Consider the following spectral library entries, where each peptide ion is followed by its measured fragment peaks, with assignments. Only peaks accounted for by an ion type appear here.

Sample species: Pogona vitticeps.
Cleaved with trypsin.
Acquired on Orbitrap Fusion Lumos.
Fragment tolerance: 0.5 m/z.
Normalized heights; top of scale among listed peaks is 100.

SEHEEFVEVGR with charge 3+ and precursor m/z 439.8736
(175.2,14) (y1)
(232.2,20) (y2)
(331.3,41) (y3)
(442.3,30) (y4-H2O)
(460.3,100) (y4)
(483.1,23) (b4 or y8^2+)
(559.4,25) (y5)
(612.3,52) (b5)
(759.3,69) (b6)
P(correct): 0.99

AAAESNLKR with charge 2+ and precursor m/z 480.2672
(214.2,14) (b3)
(373.8,19) (y6^2+)
(409.3,82) (y7^2+)
(416.3,16) (y3)
(430.2,14) (b5)
(444.8,54) (y8^2+)
(530.3,17) (y4)
(617.4,74) (y5)
(746.4,63) (y6)
(799.5,12) (y7-H2O)
(817.5,100) (y7)
P(correct): 0.99